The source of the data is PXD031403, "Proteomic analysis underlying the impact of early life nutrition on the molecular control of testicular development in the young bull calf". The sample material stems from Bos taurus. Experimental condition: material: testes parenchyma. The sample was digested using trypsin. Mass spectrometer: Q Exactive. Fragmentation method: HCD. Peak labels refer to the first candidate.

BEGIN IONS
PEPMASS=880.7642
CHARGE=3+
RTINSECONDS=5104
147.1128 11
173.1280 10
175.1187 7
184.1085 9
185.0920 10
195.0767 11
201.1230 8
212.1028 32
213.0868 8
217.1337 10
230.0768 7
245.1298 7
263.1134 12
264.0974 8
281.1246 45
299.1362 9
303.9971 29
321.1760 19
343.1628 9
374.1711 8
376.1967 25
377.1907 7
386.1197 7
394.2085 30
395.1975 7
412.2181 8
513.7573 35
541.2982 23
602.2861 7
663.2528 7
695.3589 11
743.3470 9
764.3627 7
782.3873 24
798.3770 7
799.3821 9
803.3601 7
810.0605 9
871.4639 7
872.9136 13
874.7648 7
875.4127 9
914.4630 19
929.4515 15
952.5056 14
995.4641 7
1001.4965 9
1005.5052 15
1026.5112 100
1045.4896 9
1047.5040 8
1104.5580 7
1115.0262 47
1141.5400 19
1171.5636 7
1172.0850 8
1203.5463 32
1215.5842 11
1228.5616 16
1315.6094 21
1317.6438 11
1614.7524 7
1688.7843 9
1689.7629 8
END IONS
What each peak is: y_1 at 147.11, y_3 at 321.18, y_7 at 695.36, y_8 at 782.39, y_9 at 929.45, y_10 at 1026.51, y_10 2+ at 513.76, y_11 at 1141.54, y_12 at 1228.56, y_13 at 1315.61, y_16 at 1688.78, y_21 2+ at 1115.03, y_22 2+ at 1171.56, b_2 at 212.10, b_3 at 299.14, b_4 at 412.22, b_9 at 952.51, b_15 at 1614.75, b_2-NH3 at 195.08, b_3-H2O at 281.12, b_4-H2O at 394.21, b_4-NH3 at 395.20, b_15-NH3 2+ at 799.38, a_2 at 184.11, prec-H2O 3+ at 874.76, SL-CO internal at 173.13, PS internal at 185.09, SL internal at 201.12, DP internal at 213.09, PF-CO internal at 217.13, PF internal at 245.13, PFE internal at 374.17, PSKLD internal at 541.30
Top candidate: NPSLPSKLDPFESSDPFSSSTVSSK
P(correct): 99%
Lower-ranked matches: nothing close
PTMs: none
Formula: C115H178N28O43
Calculated monoisotopic mass: 2639.2603 Da
From protein: Epidermal growth factor receptor substrate 15-like 1 (EPS15L1, A0A3Q1MMI6)
Protein positions: 777-801